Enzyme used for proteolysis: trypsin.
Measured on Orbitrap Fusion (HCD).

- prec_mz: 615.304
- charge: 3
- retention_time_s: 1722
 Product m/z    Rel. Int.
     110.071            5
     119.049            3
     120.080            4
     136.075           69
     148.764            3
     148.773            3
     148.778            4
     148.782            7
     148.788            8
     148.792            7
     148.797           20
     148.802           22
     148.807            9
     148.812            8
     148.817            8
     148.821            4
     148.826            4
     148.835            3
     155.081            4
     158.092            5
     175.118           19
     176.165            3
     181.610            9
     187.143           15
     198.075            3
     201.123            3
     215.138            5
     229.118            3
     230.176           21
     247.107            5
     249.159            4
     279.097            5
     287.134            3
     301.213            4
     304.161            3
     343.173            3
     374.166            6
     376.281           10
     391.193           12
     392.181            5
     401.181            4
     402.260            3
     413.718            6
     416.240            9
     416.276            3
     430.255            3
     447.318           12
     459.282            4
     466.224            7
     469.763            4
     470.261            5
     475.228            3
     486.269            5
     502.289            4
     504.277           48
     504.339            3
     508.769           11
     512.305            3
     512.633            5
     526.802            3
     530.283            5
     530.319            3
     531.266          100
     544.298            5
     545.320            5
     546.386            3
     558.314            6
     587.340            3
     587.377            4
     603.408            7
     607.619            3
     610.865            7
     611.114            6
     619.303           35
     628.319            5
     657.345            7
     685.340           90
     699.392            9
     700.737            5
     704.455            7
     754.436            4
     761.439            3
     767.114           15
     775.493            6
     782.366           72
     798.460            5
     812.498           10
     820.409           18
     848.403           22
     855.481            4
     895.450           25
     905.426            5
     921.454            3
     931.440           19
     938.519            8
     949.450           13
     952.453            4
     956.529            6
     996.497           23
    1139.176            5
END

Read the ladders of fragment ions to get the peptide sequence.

A precursor at m/z 615.304 with charge 3+ means a neutral mass of 1842.890 Da.

The y ladder begins at 19.018 (water plus a proton) and is read from the C-terminus:
y1 175.118: +156.100 = R
y2 304.161: +129.043 = E
y3 391.193: +87.032 = S
y4 504.277: +113.084 = L/I
y5 619.303: +115.026 = D
y6 782.366: +163.063 = Y
y7 895.450: +113.084 = L/I
y8 996.497: +101.047 = T
How far from the last y ion to MH+? 847.40 = an unresolved gap

b ladder as read from the N-terminus, with a proton (1.007) as the base:
b(n) 628.319: +627.312 = an unresolved gap
b(n) 685.340: +57.021 = G
b(n) 848.403: +163.063 = Y
b(n) 949.450: +101.047 = T

Result: <627.312>GYTLYDLSER, incomplete where a mass is shown. Leu and Ile weigh the same, so both are written L.

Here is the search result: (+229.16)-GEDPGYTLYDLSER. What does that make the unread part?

The gap of 627.312 is (+229.16)-GEDP, calculated 627.307.
Total: 1842.884 Da calculated, 1842.890 Da from the precursor.

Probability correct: 0.99
Fragment ions: imm(Y) 136.08, PG internal 155.08, y1-NH3+ 158.09, y1+ 175.12, TL-CO internal 187.14, LS internal 201.12, TL internal 215.14, DL internal 229.12, YD internal 279.10, y2-NH3+ 287.13, y2+ 304.16, y3-NH3+ 374.17, y3+ 391.19, LYD internal 392.18, y4-H2O+ 486.27, y4+ 504.28, y5+ 619.30, b4+ 628.32, b5+ 685.34, y6+ 782.37, b6+ 848.40, y7+ 895.45, a7+ 921.45, b7-H2O+ 931.44, b7+ 949.45, y8+ 996.50